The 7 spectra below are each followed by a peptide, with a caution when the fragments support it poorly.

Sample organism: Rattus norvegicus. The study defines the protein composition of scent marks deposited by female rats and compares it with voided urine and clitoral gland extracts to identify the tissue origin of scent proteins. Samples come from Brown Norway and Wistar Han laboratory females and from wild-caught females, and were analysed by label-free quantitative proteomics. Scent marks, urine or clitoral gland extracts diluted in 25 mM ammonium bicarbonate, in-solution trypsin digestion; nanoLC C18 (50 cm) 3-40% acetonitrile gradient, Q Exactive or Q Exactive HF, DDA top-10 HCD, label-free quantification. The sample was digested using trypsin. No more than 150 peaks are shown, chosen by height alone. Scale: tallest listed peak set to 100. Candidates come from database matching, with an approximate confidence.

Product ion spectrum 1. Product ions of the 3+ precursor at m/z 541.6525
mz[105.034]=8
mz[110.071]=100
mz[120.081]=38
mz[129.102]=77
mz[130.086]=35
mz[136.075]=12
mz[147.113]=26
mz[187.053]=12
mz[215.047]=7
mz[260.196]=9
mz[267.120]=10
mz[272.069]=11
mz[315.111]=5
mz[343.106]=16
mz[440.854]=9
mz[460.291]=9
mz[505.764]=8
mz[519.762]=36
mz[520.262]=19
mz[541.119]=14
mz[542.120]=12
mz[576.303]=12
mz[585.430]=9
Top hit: C[+39.9949]AGAVKIFAHLIVLK
Estimated confidence: likely
Neutral mass: 1621.936 Da
Assignments: immonium H at 110.071; y1-H2O at 129.102; immonium F at 120.081; b10 2+ at 519.762; y1-NH3 at 130.086; y1 at 147.113; b10 2+ isotope at 520.262; b4 at 343.106; b11 2+ at 576.303; a2 at 187.053; b3 at 272.069; y5 at 585.430; y2 at 260.196; int(KIFA) at 460.291; b2 at 215.047; a4 at 315.111

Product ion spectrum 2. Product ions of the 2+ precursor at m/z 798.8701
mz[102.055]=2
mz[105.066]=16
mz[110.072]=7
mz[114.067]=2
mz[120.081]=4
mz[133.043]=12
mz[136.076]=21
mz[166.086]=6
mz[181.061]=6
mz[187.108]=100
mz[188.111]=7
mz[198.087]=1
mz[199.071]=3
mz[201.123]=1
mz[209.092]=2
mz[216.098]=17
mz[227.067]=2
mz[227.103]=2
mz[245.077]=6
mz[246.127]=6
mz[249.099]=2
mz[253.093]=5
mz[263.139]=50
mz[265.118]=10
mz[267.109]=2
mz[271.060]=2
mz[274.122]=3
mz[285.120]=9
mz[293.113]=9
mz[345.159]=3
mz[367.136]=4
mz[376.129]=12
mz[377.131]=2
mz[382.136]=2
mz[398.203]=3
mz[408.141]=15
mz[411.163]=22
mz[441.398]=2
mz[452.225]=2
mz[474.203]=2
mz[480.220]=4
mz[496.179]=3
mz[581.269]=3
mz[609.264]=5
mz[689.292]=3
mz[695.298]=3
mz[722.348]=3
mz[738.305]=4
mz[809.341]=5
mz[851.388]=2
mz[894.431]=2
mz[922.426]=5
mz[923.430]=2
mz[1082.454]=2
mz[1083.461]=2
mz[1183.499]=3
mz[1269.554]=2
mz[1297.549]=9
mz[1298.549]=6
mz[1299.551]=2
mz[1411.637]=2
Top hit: SQC[+57.0215]LAEIEHDNIPA
Estimated confidence: likely
Neutral mass: 1595.726 Da
Assignments: y2 at 187.108; b2 at 216.098; immonium C(cam) at 133.043; b3 at 376.129; b11 at 1297.549; immonium H at 110.072; y2 isotope at 188.111; b11 isotope at 1298.549; int(HDNI) at 480.220; int(HDN) at 367.136; b2-NH3 at 199.071; b10 at 1183.499; int(C[+57.0215]LA) at 345.159; int(EHDN) at 496.179; b6 at 689.292; a11 at 1269.554; int(C[+57.0215]LAE) at 474.203; int(EHD) at 382.136; b11 2nd isotope at 1299.551; b3 isotope at 377.131; immonium E at 102.055; b2-H2O at 198.087

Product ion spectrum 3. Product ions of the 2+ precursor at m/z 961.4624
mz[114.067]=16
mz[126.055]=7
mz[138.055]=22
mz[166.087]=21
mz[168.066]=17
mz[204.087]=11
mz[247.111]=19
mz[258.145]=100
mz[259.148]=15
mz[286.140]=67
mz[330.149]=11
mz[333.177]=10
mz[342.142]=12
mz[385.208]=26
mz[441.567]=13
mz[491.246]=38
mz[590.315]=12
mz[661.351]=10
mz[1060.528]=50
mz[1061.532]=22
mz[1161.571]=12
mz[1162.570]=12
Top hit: GDIVM[+15.9949]TQTPSSQAVSAGEK
Estimated confidence: very likely
Modifications: oxidation on M5; Explained intensity: 76%; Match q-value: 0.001; Neutral mass: 1920.910 Da; Cleavage: one end was not made by the enzyme
Assignments: a3 at 258.145; b3 at 286.140; y11 at 1060.528; y5 at 491.246; b4 at 385.208; y11 isotope at 1061.532; int(VM[+15.9949]) at 247.111; a3 isotope at 259.148; y12 isotope at 1162.570; y6 at 590.315; y12 at 1161.571; y7 at 661.351; y3 at 333.177

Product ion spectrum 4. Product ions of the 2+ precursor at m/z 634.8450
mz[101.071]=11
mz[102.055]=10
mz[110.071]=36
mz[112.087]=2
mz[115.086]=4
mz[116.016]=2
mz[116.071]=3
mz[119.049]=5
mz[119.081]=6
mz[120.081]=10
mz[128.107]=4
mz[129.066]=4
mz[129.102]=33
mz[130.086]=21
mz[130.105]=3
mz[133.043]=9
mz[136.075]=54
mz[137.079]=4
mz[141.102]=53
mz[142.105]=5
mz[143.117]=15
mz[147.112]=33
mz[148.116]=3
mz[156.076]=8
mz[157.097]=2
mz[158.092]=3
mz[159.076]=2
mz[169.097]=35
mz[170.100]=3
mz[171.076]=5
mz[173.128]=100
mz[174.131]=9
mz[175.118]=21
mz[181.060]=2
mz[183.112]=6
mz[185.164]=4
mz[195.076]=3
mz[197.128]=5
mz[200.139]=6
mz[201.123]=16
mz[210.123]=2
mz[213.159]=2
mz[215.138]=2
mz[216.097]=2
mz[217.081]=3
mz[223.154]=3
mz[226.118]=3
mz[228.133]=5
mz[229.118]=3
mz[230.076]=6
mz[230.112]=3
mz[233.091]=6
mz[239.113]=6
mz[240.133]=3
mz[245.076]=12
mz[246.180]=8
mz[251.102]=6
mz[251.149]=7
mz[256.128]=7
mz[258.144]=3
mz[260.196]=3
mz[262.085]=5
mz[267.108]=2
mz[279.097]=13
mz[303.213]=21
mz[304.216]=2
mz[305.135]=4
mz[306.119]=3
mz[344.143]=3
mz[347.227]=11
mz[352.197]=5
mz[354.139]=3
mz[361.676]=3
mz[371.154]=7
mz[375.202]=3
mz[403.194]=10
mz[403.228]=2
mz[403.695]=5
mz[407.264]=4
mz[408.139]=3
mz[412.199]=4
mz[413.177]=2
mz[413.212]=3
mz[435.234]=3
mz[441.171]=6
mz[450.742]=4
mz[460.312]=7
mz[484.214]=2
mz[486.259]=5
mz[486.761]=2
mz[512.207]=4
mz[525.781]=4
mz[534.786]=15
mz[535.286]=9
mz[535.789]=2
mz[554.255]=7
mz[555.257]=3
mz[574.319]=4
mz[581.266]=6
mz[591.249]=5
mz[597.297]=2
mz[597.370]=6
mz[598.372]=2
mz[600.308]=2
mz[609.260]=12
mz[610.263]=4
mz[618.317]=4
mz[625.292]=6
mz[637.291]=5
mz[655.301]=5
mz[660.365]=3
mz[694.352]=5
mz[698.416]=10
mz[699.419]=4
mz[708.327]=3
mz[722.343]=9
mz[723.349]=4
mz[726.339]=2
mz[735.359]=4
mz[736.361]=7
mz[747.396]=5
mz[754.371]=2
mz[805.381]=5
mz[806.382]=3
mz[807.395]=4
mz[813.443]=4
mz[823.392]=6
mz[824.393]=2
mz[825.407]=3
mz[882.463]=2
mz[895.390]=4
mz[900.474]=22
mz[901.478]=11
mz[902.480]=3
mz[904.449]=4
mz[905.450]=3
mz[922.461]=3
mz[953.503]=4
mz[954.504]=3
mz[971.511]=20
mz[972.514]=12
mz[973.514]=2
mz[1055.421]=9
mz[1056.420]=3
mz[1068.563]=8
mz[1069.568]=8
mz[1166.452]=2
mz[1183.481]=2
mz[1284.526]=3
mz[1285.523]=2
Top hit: SLPASDTHLTVK
Estimated confidence: near certain
Modifications: none; Explained intensity: 44%; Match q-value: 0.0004; Neutral mass: 1267.675 Da; Cleavage: one end was not made by the enzyme
Assignments: a2 at 173.128; immonium H at 110.071; y1 at 147.112; y1-H2O at 129.102; y8 at 900.474; y1-NH3 at 130.086; y9 at 971.511; b2 at 201.123; y10 2+ at 534.786; y9 isotope at 972.514; int(PASDTH) at 609.260; y8 isotope at 901.478; y3 at 347.227; y6 at 698.416; a2 isotope at 174.131; y10 2+ isotope at 535.286; y2 at 246.180; y10 at 1068.563; y10 isotope at 1069.568; int(PASD) at 371.154; int(PAS) at 256.128; y4 at 460.312; int(SDTH) at 441.171; b2-H2O at 183.112; y5 at 597.370; int(THL) at 352.197; y9 2+ at 486.259; y6 isotope at 699.419; int(PASDTH) isotope at 610.263; y7 at 813.443; y9-H2O at 953.503; y10-H2O 2+ at 525.781; b9-H2O at 904.449; y8 2+ at 450.742; b9 at 922.461; int(DTH) at 354.139; y8 2nd isotope at 902.480; b9-H2O isotope at 905.450; y1-H2O isotope at 130.105; y1 isotope at 148.116; y9-H2O isotope at 954.504; y9 2+ isotope at 486.761; y5 isotope at 598.372; y10 2+ 2nd isotope at 535.789; y9 2nd isotope at 973.514; y8-H2O at 882.463

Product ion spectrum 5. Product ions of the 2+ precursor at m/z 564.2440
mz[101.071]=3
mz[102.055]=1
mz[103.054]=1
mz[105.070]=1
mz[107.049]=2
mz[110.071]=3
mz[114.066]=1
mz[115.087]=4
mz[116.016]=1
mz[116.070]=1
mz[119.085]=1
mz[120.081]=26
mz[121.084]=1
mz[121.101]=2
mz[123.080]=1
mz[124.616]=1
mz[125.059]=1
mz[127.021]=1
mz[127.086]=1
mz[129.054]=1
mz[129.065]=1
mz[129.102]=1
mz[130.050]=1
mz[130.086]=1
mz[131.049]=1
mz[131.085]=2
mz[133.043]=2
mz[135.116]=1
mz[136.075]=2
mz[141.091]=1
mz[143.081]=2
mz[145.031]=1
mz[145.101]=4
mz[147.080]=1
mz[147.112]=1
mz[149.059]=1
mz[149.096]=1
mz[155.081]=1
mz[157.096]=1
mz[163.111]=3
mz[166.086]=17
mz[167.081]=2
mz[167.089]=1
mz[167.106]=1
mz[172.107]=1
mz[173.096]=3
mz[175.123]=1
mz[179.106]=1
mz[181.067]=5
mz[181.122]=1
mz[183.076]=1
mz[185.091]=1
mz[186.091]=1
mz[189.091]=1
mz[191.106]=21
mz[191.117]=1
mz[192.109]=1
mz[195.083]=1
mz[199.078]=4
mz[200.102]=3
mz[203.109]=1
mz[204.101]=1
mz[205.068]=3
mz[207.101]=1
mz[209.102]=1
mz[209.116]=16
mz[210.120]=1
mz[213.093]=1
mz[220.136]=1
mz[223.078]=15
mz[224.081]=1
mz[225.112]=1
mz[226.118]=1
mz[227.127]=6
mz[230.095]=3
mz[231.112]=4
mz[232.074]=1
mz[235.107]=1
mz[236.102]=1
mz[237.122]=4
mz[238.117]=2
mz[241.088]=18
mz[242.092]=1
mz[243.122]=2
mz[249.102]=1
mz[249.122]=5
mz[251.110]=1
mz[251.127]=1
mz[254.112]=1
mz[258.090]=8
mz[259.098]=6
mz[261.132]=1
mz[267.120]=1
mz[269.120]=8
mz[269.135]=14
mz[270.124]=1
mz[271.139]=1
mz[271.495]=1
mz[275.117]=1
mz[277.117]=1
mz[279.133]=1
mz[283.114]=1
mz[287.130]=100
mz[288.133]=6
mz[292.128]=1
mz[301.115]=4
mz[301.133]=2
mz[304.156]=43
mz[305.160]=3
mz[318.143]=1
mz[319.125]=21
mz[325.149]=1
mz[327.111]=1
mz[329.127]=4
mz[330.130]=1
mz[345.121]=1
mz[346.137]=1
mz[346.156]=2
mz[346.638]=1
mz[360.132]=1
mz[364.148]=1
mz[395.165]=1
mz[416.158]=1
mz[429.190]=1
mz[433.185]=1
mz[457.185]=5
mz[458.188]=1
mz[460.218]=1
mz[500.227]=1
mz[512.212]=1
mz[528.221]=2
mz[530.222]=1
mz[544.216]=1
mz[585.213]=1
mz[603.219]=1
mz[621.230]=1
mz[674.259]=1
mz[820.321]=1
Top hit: EFSPC[+57.0215]AQAAF
Estimated confidence: long shot
Neutral mass: 1126.473 Da
Assignments: immonium F at 120.081; y1 at 166.086; a2 at 249.122; y2 at 237.122; immonium Q at 101.071; immonium C(cam) at 133.043; y1 isotope at 167.089; immonium F isotope at 121.084; b3-H2O at 346.137; b2 at 277.117; b5-H2O at 603.219; b5 at 621.230; b6-H2O at 674.259; b3 at 364.148; b7 at 820.321; a1 at 102.055

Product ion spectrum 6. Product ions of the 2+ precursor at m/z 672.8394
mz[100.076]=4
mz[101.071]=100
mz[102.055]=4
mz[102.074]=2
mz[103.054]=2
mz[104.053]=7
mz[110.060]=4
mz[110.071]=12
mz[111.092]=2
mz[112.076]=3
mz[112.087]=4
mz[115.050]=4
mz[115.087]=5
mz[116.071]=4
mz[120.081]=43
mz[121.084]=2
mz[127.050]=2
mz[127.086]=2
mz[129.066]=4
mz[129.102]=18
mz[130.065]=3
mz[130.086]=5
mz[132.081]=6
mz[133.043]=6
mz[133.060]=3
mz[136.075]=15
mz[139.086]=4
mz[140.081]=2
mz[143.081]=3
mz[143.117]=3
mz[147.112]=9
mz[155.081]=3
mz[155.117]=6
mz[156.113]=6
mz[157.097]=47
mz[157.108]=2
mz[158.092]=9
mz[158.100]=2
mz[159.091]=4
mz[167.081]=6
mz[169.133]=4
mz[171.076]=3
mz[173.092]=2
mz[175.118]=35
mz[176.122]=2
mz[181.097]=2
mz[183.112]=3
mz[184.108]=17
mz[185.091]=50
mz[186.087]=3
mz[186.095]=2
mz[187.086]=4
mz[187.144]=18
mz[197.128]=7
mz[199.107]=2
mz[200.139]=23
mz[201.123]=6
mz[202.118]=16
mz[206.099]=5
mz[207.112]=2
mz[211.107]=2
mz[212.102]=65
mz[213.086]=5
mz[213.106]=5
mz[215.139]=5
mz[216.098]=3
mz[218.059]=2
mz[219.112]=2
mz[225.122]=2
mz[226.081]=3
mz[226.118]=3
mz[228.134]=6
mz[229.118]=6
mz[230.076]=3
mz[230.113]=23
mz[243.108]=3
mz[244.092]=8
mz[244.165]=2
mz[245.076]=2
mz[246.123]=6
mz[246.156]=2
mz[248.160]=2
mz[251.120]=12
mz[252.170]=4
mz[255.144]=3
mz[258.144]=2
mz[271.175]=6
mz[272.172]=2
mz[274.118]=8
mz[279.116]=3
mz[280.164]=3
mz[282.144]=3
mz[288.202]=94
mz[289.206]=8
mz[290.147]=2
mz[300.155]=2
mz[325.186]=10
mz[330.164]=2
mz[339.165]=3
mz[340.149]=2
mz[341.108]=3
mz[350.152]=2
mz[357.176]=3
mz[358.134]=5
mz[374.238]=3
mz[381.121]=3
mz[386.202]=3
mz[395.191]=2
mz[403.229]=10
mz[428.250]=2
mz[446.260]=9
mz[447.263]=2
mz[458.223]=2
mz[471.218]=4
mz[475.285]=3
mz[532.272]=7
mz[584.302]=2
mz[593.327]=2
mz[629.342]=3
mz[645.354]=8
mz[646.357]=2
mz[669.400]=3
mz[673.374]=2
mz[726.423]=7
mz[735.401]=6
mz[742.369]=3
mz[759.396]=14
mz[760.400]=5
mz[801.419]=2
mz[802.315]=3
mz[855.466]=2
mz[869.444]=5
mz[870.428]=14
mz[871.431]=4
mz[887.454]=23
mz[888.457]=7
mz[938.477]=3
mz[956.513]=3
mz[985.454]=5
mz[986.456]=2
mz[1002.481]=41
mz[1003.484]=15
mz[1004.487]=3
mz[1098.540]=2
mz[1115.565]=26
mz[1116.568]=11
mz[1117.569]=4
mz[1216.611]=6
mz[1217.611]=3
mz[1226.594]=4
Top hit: [+57.0215]-ATIDQNLEDLR
Estimated confidence: very likely
Modifications: carbamidomethylation on the N-terminus; Explained intensity: 59%; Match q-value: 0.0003; Protein's organism: Rattus norvegicus; Neutral mass: 1343.664 Da
Assignments: a1 at 101.071; y2 at 288.202; b2-H2O at 212.102; y8 at 1002.481; y1 at 175.118; y9 at 1115.565; b2 at 230.113; y7 at 887.454; int(NL-CO) at 200.139; int(TI-CO) at 187.144; a2 at 202.118; y8 isotope at 1003.484; y6 at 759.396; y7-NH3 at 870.428; y9 isotope at 1116.568; y3 at 403.229; b3-H2O at 325.186; y1-NH3 at 158.092; y2 isotope at 289.206; y5 at 645.354; int(DQ) at 244.092; y4 at 532.272; y7 isotope at 888.457; int(TI-H2O) at 197.128; int(ID-CO) at 201.123; y10 at 1216.611; int(ID) at 229.118; int(NL) at 228.134; y2-NH3 at 271.175; int(DQN) at 358.134; y7-H2O at 869.444; y8-NH3 at 985.454; int(TI) at 215.139; y6 isotope at 760.400; b2-H2O isotope at 213.106; immonium E at 102.055; y7-NH3 isotope at 871.431; b1 at 129.066; y9 2nd isotope at 1117.569; int(IDQN) at 471.218; immonium R-NH3 at 112.087; y6-NH3 at 742.369; y10 isotope at 1217.611; int(IDQ) at 357.176; y3-NH3 at 386.202; int(DQ-CO) at 216.098; y8 2nd isotope at 1004.487; int(QN) at 243.108; y9-NH3 at 1098.540; a1 isotope at 102.074; y5 isotope at 646.357; int(TID) at 330.164; y1-H2O at 157.108; y8-NH3 isotope at 986.456; b4 at 458.223; y1 isotope at 176.122; int(ED) at 245.076

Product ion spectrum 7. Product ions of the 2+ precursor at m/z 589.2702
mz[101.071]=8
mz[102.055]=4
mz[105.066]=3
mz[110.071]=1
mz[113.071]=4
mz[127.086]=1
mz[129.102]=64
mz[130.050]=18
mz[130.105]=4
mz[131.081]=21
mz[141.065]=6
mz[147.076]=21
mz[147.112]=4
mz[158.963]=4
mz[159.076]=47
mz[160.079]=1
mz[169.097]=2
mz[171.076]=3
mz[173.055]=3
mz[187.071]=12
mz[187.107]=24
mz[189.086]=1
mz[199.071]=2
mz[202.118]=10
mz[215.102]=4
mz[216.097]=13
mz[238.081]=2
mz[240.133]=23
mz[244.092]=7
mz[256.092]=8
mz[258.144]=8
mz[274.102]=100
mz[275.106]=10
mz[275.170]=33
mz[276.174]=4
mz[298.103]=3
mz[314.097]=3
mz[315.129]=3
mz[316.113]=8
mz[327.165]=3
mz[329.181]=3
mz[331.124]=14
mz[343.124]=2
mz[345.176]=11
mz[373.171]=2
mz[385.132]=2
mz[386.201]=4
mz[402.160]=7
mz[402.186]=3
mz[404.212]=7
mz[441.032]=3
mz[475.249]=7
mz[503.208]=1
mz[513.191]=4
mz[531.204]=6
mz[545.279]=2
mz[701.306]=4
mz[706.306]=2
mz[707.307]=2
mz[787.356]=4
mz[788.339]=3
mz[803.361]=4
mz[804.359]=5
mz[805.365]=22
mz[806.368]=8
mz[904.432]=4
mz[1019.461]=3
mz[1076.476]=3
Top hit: TGDVSQDAEKQ
Estimated confidence: near certain
Modifications: none; Explained intensity: 74%; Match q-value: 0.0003; Protein's organism: Rattus norvegicus; Neutral mass: 1176.526 Da; Cleavage: one end was not made by the enzyme
Assignments: b3 at 274.102; b2 at 159.076; y2 at 275.170; int(VS) at 187.107; y7 at 805.365; y1 at 147.076; a2 at 131.081; y1-NH3 at 130.050; int(SQD) at 331.124; int(SQ) at 216.097; int(DA) at 187.071; a4 at 345.176; b3 isotope at 275.106; b3-H2O at 256.092; int(DAE) at 316.113; y2-NH3 at 258.144; immonium Q at 101.071; y7 isotope at 806.368; y4 at 475.249; int(SQDA) at 402.160; y3 at 404.212; int(QD) at 244.092; b2-H2O at 141.065; y6-NH3 at 701.306; immonium E at 102.055; y3-H2O at 386.201; y8 at 904.432; y7-H2O at 787.356; y2 isotope at 276.174; int(DV) at 215.102; y7-NH3 at 788.339; int(DAE-H2O) at 298.103; int(AEK) at 329.181; y9 at 1019.461; int(GD) at 173.055; int(QDA) at 315.129; y10 at 1076.476; int(VS-H2O) at 169.097; b4 at 373.171; b2 isotope at 160.079